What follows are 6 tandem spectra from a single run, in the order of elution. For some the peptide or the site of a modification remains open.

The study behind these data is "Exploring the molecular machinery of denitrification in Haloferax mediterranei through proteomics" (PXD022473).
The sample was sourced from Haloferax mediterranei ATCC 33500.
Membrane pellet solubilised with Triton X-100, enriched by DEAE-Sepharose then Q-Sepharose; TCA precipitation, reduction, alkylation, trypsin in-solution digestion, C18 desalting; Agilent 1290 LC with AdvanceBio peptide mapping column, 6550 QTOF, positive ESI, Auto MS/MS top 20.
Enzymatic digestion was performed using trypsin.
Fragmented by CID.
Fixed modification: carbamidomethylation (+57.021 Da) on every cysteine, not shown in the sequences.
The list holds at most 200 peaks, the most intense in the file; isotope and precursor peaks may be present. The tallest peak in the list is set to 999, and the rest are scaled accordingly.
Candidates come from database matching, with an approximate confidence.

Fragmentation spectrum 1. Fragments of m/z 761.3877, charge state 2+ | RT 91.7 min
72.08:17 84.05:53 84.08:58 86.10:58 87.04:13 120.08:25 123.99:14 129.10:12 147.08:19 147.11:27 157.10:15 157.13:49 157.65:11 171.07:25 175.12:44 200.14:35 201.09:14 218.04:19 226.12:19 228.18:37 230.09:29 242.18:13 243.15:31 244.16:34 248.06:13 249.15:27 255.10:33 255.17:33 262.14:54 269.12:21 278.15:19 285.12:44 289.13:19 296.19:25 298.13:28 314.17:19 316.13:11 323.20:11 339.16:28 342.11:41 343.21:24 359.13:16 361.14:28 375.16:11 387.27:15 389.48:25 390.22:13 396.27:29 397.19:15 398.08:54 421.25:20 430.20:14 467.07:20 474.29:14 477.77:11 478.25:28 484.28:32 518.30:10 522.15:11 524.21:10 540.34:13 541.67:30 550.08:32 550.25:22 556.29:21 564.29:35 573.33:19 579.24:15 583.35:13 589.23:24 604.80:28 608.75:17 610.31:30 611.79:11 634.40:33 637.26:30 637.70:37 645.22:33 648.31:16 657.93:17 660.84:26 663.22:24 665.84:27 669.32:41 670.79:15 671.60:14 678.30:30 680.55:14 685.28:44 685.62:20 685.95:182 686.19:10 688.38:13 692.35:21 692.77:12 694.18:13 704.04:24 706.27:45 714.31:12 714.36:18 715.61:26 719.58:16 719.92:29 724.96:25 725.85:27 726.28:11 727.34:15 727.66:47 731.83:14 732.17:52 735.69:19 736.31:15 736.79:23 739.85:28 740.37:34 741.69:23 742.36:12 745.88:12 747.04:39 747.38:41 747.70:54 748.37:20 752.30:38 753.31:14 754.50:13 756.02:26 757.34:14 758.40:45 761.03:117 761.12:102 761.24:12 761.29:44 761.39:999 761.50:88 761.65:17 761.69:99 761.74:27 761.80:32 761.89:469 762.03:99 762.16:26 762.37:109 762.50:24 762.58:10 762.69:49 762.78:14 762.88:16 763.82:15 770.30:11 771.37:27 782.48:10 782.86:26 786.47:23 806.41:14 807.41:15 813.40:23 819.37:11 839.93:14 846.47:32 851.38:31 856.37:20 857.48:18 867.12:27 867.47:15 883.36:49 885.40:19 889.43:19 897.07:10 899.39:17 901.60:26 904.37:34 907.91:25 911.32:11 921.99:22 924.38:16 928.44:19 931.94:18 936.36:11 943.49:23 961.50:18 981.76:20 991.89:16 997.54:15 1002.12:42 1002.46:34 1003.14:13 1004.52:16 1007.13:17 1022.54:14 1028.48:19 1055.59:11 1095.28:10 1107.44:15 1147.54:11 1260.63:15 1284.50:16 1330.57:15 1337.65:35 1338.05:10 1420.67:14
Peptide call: unidentified

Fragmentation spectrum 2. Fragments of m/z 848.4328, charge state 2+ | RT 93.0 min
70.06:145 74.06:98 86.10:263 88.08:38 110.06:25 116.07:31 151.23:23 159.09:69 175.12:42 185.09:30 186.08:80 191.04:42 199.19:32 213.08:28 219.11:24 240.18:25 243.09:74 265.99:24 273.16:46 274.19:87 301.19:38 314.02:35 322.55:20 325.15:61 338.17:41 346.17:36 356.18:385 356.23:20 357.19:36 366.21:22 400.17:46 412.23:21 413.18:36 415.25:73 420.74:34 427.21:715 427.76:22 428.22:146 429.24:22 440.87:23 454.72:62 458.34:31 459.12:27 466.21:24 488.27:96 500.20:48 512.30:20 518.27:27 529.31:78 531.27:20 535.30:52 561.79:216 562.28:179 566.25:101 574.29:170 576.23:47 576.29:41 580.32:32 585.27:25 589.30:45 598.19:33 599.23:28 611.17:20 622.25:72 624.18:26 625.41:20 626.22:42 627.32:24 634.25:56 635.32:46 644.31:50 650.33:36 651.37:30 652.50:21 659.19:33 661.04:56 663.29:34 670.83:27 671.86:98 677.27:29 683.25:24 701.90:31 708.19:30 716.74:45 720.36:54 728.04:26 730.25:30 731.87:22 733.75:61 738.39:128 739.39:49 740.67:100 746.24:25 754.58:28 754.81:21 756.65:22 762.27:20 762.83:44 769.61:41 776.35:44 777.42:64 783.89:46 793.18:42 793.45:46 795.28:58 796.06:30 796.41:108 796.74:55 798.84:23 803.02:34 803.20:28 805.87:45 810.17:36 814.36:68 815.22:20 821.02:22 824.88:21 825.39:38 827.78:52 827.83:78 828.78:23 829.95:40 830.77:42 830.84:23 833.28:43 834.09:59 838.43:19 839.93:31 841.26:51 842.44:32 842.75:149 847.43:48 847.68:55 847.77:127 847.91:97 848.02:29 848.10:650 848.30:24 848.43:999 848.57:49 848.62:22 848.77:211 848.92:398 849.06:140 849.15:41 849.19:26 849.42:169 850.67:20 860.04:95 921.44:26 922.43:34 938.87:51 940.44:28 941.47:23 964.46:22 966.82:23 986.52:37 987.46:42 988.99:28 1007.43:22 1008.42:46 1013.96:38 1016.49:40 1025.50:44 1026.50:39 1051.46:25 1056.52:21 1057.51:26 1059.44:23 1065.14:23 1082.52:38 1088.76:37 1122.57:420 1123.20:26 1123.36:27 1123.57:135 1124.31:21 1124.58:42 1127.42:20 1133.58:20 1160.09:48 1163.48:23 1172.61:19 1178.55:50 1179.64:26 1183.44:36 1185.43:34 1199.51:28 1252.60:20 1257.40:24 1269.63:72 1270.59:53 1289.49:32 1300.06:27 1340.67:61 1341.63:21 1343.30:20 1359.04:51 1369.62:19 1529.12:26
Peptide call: [Formyl]-DVLAFPTWPHETVR
Match probability: 85%
Competing matches: none
Mods: formylation on the N-terminus | Chemical formula: C79H114N20O22 | Theoretical neutral mass: 1694.8417 Da | Intensity explained: 35% | Protein's organism: Haloferax mediterranei
Marked peaks: imm P = 70.06, imm T = 74.06, imm L/I = 86.10, imm W = 159.09, y1 = 175.12, b2 = 243.09, y2 = 274.19, b3-H2O = 338.17, b3 = 356.18, b4 = 427.21, y9++ = 561.79, b5 = 574.29, y10++ = 635.32, y11++ = 670.83, y6 = 738.39, y6 isotope = 739.39, prec++ = 848.43, b8-H2O = 940.44, y8 = 1025.50, y8 isotope = 1026.50, y9 = 1122.57, y9 isotope = 1123.57, y9 2nd isotope = 1124.58, y10-NH3 = 1252.60, y10 = 1269.63, y11 = 1340.67

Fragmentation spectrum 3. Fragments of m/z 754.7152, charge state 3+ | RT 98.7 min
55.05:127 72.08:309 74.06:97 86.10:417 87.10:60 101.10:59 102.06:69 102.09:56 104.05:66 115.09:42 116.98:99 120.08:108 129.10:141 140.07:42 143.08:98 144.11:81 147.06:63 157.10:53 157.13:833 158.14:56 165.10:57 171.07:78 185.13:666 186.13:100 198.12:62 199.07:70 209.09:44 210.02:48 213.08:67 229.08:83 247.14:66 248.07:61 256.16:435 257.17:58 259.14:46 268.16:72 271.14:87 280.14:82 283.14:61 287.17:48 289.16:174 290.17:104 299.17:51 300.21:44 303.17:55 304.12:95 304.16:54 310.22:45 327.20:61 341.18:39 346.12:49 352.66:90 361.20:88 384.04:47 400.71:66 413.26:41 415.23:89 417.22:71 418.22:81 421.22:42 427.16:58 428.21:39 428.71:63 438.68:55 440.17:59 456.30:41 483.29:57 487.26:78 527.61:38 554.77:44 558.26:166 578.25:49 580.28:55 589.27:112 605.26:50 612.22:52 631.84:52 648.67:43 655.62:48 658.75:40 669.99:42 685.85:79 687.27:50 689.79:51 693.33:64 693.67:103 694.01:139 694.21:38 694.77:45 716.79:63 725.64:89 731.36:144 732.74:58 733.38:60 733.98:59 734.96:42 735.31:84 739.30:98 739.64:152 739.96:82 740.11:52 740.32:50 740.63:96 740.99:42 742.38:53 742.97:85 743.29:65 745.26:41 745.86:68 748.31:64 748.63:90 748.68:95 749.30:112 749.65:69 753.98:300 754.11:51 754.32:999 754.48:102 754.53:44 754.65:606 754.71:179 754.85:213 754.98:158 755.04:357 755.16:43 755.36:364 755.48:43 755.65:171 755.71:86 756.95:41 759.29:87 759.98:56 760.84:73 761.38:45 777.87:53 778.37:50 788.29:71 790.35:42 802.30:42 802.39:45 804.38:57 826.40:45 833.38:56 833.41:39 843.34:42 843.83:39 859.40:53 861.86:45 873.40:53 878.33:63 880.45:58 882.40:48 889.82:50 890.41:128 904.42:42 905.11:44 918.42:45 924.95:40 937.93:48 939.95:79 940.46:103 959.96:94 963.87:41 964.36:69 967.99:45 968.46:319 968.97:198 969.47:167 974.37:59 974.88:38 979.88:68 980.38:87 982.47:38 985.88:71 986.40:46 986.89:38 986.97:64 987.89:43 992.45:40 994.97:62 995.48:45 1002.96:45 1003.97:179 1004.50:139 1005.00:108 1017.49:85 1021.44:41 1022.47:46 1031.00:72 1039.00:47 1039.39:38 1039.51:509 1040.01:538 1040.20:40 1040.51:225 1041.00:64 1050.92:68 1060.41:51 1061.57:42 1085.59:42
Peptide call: unidentified

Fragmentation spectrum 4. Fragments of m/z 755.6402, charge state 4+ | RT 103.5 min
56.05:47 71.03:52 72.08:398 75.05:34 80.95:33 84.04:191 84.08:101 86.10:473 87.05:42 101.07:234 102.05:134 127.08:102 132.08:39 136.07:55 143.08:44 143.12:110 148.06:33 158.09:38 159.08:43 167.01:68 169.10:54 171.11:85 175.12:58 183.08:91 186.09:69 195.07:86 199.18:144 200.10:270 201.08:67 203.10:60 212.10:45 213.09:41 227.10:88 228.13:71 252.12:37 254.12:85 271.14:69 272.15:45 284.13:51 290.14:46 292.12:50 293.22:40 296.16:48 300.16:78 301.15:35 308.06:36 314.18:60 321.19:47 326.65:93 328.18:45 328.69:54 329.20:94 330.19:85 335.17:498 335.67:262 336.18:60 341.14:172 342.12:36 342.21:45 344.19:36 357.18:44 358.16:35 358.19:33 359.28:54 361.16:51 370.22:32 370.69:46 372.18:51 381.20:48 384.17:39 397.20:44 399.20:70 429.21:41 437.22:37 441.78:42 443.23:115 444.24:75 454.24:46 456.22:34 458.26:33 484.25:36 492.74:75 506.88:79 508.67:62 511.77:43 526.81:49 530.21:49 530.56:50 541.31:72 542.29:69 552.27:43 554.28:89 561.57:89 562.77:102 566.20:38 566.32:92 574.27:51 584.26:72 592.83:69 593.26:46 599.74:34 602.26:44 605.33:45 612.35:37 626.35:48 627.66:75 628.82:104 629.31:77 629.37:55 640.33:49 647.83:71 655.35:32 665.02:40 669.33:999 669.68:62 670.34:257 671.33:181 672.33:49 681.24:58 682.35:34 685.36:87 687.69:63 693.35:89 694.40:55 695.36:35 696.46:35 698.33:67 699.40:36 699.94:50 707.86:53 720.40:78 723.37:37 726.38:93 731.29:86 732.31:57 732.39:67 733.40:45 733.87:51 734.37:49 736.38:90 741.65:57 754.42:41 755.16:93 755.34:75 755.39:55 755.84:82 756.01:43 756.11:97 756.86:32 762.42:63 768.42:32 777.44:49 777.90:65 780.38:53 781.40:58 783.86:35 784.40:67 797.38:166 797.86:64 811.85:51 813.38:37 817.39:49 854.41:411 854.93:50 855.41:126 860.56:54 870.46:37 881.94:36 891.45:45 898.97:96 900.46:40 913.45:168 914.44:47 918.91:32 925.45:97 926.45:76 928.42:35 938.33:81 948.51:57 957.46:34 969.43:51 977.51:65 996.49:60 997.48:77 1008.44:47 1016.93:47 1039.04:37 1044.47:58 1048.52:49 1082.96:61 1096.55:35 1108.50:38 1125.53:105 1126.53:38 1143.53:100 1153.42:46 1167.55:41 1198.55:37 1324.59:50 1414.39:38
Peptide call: no confident match

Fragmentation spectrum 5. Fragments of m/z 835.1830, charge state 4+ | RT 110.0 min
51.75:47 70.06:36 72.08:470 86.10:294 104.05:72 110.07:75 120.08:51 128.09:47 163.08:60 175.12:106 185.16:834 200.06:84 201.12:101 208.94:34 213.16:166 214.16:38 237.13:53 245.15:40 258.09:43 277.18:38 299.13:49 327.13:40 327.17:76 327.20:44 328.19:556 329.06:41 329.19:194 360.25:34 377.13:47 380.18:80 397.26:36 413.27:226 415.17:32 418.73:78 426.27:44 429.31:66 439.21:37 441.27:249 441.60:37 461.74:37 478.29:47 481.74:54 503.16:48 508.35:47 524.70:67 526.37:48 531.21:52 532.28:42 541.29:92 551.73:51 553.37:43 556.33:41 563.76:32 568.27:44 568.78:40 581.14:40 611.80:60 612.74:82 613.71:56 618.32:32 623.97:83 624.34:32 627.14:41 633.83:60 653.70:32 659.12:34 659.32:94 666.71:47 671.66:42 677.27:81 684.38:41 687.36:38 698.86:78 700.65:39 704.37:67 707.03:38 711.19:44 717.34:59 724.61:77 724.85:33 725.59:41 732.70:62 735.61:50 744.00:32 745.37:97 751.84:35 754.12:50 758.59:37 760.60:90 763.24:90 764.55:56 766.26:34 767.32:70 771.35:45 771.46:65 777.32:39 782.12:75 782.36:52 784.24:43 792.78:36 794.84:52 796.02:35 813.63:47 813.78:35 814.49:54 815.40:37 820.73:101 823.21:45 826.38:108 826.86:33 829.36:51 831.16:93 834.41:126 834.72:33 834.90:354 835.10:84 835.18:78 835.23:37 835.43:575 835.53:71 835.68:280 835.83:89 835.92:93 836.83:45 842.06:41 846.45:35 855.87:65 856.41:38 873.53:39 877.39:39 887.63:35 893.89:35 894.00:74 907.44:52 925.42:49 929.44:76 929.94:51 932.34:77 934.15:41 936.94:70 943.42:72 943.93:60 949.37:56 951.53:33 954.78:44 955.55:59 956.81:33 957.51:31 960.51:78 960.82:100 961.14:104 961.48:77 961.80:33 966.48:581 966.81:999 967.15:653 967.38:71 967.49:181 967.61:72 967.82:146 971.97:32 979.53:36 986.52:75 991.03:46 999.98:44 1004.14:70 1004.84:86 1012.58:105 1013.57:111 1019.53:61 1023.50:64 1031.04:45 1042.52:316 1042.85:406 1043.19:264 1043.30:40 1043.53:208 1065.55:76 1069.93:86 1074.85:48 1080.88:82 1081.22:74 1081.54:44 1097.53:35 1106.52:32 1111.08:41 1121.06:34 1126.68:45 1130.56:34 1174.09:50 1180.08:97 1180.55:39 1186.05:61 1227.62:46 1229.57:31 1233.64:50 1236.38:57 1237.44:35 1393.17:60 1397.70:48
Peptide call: VLDIPESNLVQATVESQHVDLGPSLDLAALR + a potassium ion in place of a proton (+37.956 Da) (site open)
Match probability: 40%
Competing matches: none
Marked peaks: imm P = 70.06, imm V = 72.08, imm L/I = 86.10, imm H = 110.07, y1 = 175.12, a2 = 185.16, internal-TV = 201.12, b2 = 213.16, internal-HV = 237.13, b3 = 328.19, b3 isotope = 329.19, a4 = 413.27, b4 = 441.27, y7 = 771.46, prec++++ = 835.18, y16++ = 846.45, y26+++ = 934.15, y9 = 955.55, y18++ = 960.51, y27+++ = 966.48, y27+++ isotope = 966.81, y27+++ 2nd isotope = 967.15, y27+++ 3rd isotope = 967.49, b18++ = 999.98, y10 = 1012.58, y10 isotope = 1013.57, y29+++ = 1042.52, y29+++ isotope = 1042.85, y29+++ 2nd isotope = 1043.19, y29+++ 3rd isotope = 1043.53, b11-NH3 = 1229.57

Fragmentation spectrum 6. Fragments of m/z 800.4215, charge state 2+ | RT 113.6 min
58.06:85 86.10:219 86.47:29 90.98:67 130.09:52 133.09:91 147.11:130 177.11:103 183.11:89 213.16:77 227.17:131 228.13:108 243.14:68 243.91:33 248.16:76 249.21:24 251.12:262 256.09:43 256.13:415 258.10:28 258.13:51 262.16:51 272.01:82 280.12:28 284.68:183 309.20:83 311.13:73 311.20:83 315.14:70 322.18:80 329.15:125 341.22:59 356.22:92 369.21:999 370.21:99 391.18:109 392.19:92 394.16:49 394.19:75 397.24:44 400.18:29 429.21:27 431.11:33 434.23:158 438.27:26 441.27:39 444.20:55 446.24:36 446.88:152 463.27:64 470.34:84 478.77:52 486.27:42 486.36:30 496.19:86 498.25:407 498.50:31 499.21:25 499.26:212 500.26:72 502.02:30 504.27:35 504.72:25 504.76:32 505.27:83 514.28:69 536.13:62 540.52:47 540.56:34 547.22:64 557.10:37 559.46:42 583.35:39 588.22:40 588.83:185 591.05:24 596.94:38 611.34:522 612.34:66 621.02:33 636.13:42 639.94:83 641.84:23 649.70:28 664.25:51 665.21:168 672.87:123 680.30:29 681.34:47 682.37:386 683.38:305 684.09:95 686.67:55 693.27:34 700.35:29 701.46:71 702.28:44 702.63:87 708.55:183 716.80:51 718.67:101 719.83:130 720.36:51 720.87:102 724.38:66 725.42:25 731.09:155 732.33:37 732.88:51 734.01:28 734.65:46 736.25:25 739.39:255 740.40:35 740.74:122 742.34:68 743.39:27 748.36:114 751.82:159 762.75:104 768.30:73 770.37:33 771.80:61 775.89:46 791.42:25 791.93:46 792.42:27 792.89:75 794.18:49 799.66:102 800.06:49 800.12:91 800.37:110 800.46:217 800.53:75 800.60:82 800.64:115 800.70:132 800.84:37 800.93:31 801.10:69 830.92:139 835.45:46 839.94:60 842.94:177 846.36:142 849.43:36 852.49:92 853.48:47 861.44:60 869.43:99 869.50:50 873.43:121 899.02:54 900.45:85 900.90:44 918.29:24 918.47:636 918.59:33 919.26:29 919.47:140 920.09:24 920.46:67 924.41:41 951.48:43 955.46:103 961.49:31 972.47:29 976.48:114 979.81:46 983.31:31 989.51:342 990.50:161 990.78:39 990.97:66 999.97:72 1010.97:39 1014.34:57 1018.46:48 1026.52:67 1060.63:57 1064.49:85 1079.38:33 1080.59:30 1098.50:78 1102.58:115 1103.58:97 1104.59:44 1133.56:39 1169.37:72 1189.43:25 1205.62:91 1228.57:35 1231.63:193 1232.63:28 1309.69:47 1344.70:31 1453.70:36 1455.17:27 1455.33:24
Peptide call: [Formyl]-NILELAGIQDAWTK
Match probability: 90%
Competing matches: none
Mods: formylation on the N-terminus | Chemical formula: C72H114N18O23 | Theoretical neutral mass: 1598.8304 Da | Intensity explained: 38%
Marked peaks: imm L/I = 86.10, y1-NH3 = 130.09, y1 = 147.11, internal-IL = 227.17, internal-LE = 243.14, y2 = 248.16, b2 = 256.13, a3 = 341.22, internal-ILE = 356.22, b3 = 369.21, b3 isotope = 370.21, y3 = 434.23, b4 = 498.25, b4 isotope = 499.26, b4 2nd isotope = 500.26, y4 = 505.27, b5 = 611.34, b5 isotope = 612.34, y12++ = 672.87, b6 = 682.37, b6 isotope = 683.38, b7 = 739.39, y6 = 748.36, prec-H2O++ = 791.42, b8-NH3 = 835.45, b8 = 852.49, b8 isotope = 853.48, y7 = 861.44, y8-H2O = 900.45, y8 = 918.47, y9-NH3 = 972.47, y9 = 989.51, y10 = 1102.58, y11 = 1231.63, y11 isotope = 1232.63, y12 = 1344.70